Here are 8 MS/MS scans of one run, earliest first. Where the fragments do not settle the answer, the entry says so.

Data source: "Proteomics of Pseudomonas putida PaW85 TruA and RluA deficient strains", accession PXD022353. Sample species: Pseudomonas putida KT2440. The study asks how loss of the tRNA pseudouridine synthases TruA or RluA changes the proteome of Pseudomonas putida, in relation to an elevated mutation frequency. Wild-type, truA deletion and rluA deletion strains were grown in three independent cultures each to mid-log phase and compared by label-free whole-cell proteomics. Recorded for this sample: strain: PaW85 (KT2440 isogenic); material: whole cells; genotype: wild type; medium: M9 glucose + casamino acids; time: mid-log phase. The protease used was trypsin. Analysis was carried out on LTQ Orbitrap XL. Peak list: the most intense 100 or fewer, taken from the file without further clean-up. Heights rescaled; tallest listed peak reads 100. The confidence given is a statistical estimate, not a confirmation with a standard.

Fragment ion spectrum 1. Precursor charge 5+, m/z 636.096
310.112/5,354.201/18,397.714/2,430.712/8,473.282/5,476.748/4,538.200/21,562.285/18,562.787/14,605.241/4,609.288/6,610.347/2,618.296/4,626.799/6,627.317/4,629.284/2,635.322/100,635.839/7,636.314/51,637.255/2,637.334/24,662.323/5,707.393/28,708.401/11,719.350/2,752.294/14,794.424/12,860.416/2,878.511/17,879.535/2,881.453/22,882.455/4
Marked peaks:
ion	m/z
y4	473.282
y5 +H	610.347
y6 +P	707.393
y6 2+	354.201
y7 +S	794.424
y7 2+	397.714
y8 +S	881.453
y9 2+ +A	476.748
y11 2+ +GN	562.285
y12 2+ +E	626.799
y13 2+ +A	662.323
y14 2+ +N	719.350
b3 +GHN(deam)	310.112
b7	538.200
b9 +VD	752.294
y12-NH3 2+	618.296
y11 2+ isotope	562.787
y6 isotope	708.401
y8 isotope	882.455
Likeliest peptide: GHN(deam)GGGGVDFFKPHETTNAEGNASSPHNLAR
Certainty: very likely, 85%
Intensity explained: 46% | Backbone bonds with an ion: 13 of 30 | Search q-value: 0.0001 | From protein: Outer-membrane porin D (oprQ, Q88R66) | Measured neutral mass: 3175.444 Da

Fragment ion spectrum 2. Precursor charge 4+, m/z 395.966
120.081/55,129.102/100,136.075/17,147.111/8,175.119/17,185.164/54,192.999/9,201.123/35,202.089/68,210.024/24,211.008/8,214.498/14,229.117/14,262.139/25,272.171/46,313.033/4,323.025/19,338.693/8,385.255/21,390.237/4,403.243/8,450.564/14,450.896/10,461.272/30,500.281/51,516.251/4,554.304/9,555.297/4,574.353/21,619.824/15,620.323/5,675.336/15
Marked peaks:
ion	m/z
y1 +K	147.111
y2 +D	262.139
y3 +K	390.237
y4 +A	461.272
y5 +L	574.353
y9 2+	554.304
y10 2+ +M	619.824
y1-H2O	129.102
y11-H2O 2+	675.336
a2	185.164
F immonium	120.081
y10 2+ isotope	620.323
Likeliest peptide: VIEMKEFELAKDK as its M+1 isotope
Certainty: long shot, 30%
Could also be: LVEMKEFELAKDK as its M+1 isotope - long shot, 30%; IVEMKEFELAKDK as its M+1 isotope - long shot, 30%
Measured neutral mass: 1579.835 Da (M+1 peak)

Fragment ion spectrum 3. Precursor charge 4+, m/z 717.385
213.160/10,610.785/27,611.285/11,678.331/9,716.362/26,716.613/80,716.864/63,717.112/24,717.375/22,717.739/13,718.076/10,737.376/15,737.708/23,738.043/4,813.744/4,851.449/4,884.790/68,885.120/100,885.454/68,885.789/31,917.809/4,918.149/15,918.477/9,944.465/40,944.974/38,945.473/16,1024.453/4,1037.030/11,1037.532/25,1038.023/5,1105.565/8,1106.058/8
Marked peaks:
ion	m/z
y15 2+	944.465
y17 2+ +GK	1037.030
y18 2+ +H	1105.565
y18 3+	737.376
y22 3+	884.790
y23 3+ +V	917.809
b2 +IV	213.160
y18 3+ isotope	737.708
y18 3+ 2nd isotope	738.043
y22 3+ isotope	885.120
y22 3+ 2nd isotope	885.454
y22 3+ 3rd isotope	885.789
y23 3+ isotope	918.149
y23 3+ 2nd isotope	918.477
y15 2+ isotope	944.974
y15 2+ 2nd isotope	945.473
y17 2+ isotope	1037.532
y18 2+ isotope	1106.058
Likeliest peptide: IVTLEVHGKPWSTEQLATELDRWR as its M+2 isotope
Certainty: toss-up, 60%
Measured neutral mass: 2865.511 Da (M+2 peak)

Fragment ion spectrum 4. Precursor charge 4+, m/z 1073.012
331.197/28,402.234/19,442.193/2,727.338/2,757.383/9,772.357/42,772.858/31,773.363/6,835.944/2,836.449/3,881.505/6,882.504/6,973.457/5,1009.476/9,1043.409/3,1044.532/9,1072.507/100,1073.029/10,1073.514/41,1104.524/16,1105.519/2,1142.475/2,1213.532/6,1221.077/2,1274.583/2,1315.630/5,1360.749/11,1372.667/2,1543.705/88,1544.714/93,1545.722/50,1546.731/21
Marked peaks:
ion	m/z
y3 +PSK	331.197
y4 +A	402.234
y10	1044.532
y12 +DD	1274.583
y15 +PTA	1543.705
y15 2+	772.357
b10	1104.524
b14 2+	757.383
b22-NH3 2+	1221.077
internal PESQ	442.193
internal PESQWV	727.338
y15 2+ isotope	772.858
y15 2+ 2nd isotope	773.363
b10 isotope	1105.519
y15 isotope	1544.714
y15 2nd isotope	1545.722
y15 3rd isotope	1546.731
Likeliest peptide: KSEQTVESNTPQLALFNEPESQWVPTADDADEEVVAPSK as its M+3 isotope
Certainty: toss-up, 40%
Could also be: KSEQTVESNTPQLALFN(deam)EPESQWVPTADDADEEVVAPSK as its M+2 isotope - long shot, 15%
Measured neutral mass: 4288.019 Da (M+3 peak)

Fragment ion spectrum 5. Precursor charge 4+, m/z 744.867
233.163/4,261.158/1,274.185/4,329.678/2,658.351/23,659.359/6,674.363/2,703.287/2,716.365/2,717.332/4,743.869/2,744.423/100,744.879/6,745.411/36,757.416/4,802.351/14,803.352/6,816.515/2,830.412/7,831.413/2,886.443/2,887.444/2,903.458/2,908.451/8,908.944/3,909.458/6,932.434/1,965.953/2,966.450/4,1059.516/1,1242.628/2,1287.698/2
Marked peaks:
ion	m/z
y6	658.351
y6 2+	329.678
y7 +V	757.416
y12	1242.628
b5	703.287
b6 +V	802.351
y6 isotope	659.359
b6 isotope	803.352
Likeliest peptide: HLYC(cam)EVPISYTDAALGGELEVPTLDGR as its M+1 isotope
Certainty: toss-up, 60%
Measured neutral mass: 2975.439 Da (M+1 peak)

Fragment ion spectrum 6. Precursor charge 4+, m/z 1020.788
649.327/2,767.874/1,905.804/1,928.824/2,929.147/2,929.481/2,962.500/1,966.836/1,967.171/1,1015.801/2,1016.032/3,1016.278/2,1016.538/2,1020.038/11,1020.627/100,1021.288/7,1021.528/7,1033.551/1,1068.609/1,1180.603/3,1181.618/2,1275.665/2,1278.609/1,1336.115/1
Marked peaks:
ion	m/z
y5	649.327
y8 +ANK	962.500
y10 +FA	1180.603
y23 2+	1278.609
y24 2+ +D	1336.115
b10	1068.609
b27 3+	966.836
b27 3+ isotope	967.171
Likeliest peptide: MTSTPKPLVLIILDGFGHSDIPEHN(deam)AIFAANKPVYDR as its M+2 isotope
Certainty: long shot, 30%
Could also be: MTSTPKPLVLIILDGFGHSDIPEHNAIFAANKPVYDR as its M+3 isotope - long shot, 30%
Measured neutral mass: 4079.123 Da (M+2 peak)

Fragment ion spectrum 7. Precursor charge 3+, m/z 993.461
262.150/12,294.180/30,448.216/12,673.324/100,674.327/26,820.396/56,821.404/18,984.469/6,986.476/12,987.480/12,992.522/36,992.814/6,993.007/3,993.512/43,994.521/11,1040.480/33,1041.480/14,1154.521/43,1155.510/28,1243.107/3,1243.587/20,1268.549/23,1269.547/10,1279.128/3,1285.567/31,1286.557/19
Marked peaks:
ion	m/z
y2 +SR	262.150
y4 +GE	448.216
y6 +PQ	673.324
y7 +F	820.396
y9 +GY	1040.480
y10 +N	1154.521
y11 +M	1285.567
b12	1268.549
y6 isotope	674.327
y7 isotope	821.404
y9 isotope	1041.480
b12 isotope	1269.547
Likeliest peptide: FIWGTFADAN(deam)GSPITIMNGYFPQGESR as its M+1 isotope
Certainty: likely, 75%
Could also be: FIWGTFADADGSPITIMNGYFPQGESR as its M+1 isotope - long shot, 15%
Measured neutral mass: 2977.361 Da (M+1 peak)

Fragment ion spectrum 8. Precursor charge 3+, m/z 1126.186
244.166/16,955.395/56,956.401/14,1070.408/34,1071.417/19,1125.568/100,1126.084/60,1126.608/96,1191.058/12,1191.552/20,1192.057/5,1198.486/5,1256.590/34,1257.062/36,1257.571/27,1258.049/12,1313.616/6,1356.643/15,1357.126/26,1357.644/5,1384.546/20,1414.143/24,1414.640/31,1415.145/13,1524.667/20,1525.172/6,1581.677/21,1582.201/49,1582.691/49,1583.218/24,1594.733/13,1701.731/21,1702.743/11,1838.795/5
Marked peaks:
ion	m/z
y8	955.395
y9 +N(deam)	1070.408
y10 +Q	1198.486
y11 +W	1384.546
y14 +GFL	1701.731
y15 +H	1838.795
y20 2+	1191.058
y8 isotope	956.401
y9 isotope	1071.417
y20 2+ isotope	1191.552
y20 2+ 2nd isotope	1192.057
y14 isotope	1702.743
Likeliest peptide: VLTGYDSLM(ox)TTNLLHGFLWQN(deam)GEAMNYDR
Certainty: very likely, 90%
Intensity explained: 25% | Backbone bonds with an ion: 7 of 28 | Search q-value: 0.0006 | Measured neutral mass: 3375.536 Da